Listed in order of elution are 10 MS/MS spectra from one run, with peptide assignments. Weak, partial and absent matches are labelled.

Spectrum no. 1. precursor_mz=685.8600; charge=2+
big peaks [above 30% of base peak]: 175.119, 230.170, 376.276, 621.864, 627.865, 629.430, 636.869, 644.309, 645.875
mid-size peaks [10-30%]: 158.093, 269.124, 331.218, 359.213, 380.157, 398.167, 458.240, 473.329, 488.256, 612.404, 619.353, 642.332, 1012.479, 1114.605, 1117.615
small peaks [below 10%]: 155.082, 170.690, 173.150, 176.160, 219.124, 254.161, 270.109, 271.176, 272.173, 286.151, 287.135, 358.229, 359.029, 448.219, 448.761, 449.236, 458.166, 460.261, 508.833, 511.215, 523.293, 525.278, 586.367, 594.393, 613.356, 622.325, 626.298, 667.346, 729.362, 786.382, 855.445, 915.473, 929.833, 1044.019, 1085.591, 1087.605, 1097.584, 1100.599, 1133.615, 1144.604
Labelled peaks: none
What it could be: unknown

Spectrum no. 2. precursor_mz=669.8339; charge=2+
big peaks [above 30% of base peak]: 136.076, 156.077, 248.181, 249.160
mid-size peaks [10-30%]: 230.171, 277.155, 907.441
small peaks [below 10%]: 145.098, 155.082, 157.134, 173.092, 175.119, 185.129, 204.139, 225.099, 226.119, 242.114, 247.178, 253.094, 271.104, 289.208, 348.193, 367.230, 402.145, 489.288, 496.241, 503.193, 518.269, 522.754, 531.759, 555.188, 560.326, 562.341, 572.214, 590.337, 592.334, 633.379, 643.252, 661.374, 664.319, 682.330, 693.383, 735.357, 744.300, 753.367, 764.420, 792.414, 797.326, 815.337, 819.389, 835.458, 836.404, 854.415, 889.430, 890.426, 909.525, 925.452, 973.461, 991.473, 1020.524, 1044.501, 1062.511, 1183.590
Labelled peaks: none
What it could be: unidentified

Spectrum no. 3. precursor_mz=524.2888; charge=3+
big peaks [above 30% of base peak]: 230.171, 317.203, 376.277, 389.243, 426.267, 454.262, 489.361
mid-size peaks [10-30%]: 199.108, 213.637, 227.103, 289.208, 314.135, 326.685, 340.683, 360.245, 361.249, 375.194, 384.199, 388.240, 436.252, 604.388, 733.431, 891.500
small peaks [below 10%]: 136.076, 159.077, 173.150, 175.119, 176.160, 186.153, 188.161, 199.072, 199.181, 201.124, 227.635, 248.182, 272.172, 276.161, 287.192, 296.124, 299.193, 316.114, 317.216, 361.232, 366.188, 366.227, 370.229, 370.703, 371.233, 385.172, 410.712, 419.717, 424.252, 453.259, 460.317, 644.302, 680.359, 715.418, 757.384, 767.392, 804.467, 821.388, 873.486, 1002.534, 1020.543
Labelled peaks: 175.119 y1+, 891.500 y8+, 1020.543 y9+, 317.203 b1+, 454.262 b2+, 227.635 b2++, 276.161 b3++, 680.359 b4+, 340.683 b4++, 873.486 y8-H2O+, 1002.534 y9-H2O+, 436.252 b2-H2O+, 289.208 a1+, 426.267 a2+, 230.171 cleaved tag
What it could be:
1. [TMT6plex]-SHPEVRTTTTGR (confidence 30%)

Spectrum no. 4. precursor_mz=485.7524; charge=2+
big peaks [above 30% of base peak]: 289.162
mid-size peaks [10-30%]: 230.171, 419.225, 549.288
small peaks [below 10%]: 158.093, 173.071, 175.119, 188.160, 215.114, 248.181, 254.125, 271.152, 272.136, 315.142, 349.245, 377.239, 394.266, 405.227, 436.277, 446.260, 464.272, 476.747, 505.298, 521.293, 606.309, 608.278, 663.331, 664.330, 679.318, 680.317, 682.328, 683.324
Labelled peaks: none
What it could be: no confident match

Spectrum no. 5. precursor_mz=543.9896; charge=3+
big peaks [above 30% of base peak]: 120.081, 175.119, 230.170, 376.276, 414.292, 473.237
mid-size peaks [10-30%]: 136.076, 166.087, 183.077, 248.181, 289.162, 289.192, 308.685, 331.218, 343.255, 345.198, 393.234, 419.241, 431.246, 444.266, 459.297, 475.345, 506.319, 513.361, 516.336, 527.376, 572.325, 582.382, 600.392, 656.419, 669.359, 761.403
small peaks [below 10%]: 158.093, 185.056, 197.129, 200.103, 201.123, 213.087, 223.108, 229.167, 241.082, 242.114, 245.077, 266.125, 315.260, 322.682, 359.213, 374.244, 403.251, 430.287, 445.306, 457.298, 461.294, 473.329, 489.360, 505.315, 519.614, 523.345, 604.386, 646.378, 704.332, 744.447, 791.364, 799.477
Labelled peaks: none
What it could be: no reliable match

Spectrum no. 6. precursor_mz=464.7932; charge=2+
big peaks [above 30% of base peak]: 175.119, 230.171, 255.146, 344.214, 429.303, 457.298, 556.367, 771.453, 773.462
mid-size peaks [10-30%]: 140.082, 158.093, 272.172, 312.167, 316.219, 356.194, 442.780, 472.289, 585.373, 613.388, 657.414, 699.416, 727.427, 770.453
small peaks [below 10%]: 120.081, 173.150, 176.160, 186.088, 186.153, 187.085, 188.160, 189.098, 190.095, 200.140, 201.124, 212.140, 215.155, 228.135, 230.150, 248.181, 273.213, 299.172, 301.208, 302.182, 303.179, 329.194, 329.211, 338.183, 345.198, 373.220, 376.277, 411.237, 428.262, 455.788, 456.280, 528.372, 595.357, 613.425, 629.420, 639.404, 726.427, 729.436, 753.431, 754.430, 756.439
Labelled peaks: none
What it could be: not identified

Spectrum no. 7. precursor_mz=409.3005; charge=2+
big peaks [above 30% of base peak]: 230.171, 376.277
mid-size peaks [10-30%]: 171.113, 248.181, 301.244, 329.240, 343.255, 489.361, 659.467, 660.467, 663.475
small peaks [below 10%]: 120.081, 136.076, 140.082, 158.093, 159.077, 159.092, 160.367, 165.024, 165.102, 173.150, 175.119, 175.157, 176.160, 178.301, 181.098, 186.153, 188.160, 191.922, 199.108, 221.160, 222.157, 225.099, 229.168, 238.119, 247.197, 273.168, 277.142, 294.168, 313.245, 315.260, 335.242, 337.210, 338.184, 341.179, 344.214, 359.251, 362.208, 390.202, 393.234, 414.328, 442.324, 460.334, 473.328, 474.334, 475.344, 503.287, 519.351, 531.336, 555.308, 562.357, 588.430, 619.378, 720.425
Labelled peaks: none
What it could be: unknown

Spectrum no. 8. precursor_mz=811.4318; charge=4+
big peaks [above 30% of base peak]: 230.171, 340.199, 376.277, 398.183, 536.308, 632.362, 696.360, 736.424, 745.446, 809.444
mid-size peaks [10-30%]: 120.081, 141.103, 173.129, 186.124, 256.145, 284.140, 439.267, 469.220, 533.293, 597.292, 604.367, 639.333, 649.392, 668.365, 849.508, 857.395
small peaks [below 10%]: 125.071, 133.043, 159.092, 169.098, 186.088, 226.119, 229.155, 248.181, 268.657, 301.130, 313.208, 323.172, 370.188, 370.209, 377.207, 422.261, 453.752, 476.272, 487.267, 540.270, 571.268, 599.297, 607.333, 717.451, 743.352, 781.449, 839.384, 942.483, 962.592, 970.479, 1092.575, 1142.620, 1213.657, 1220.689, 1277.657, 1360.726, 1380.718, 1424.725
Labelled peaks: none
What it could be: no peptide assigned

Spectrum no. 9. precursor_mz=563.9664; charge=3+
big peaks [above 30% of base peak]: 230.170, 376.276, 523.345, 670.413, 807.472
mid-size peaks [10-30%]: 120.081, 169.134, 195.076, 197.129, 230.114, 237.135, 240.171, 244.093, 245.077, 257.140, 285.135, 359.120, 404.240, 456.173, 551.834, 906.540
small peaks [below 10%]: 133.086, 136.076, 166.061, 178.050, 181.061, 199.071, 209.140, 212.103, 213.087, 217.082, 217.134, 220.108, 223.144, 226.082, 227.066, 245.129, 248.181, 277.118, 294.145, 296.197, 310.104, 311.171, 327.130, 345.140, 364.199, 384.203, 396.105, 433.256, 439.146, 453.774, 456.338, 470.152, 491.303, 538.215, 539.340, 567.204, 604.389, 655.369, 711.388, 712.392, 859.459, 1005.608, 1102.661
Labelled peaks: none
What it could be: no reliable match

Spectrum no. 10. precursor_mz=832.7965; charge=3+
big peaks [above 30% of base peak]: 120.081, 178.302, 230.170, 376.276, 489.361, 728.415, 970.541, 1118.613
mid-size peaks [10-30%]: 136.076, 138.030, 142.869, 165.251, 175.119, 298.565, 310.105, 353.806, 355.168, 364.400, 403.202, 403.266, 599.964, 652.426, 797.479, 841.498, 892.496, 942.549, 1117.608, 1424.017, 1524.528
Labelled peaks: 376.276 y1+, 489.361 y2+, 652.426 y3+, 728.415 b4+, 841.498 b5+, 970.541 b6+, 1117.608 b7+, 892.496 y5-H2O+, 942.549 a6+, 120.081 imm(F), 136.076 imm(Y), 230.170 cleaved tag
What it could be:
1. [TMT6plex]-LQQELEFLEVQEEYIK[TMT6plex] (confidence 90%)
Calculated mass: 2495.3565 Da

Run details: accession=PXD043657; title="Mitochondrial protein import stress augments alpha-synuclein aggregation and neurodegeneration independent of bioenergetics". Source species: Mus musculus. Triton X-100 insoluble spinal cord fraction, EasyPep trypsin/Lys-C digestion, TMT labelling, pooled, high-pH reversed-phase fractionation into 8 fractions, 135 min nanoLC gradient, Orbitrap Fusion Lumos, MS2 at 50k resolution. Sample conditions: material: spinal cord, Triton X-100 insoluble fraction; extract: 0.5% Triton X-100 insoluble fraction. Peptides were produced with trypsin as the protease. Instrument of acquisition: Orbitrap Fusion Lumos.